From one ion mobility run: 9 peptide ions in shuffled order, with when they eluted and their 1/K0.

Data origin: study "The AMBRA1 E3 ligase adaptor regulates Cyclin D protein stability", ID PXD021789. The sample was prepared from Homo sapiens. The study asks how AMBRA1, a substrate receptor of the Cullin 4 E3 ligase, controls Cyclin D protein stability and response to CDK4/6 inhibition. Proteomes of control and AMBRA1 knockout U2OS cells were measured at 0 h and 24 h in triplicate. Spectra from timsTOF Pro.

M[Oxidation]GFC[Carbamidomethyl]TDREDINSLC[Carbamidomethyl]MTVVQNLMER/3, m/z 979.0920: 32.7 min, 1/K0 1.058
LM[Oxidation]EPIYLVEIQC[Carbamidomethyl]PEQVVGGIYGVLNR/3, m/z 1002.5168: 40.7 min, 1/K0 1.198
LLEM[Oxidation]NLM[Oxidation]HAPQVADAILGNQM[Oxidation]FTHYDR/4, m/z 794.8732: 26.1 min, 1/K0 1.036
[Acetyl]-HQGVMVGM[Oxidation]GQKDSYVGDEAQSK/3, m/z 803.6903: 13.8 min, 1/K0 0.963
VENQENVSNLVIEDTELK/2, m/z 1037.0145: 22.7 min, 1/K0 1.202
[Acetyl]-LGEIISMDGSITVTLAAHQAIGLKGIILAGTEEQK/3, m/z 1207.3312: 41.1 min, 1/K0 1.186
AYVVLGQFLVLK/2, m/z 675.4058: 32.3 min, 1/K0 1.036
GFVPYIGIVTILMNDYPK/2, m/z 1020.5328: 43.4 min, 1/K0 1.194
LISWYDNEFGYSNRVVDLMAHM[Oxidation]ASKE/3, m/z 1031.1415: 29.4 min, 1/K0 1.181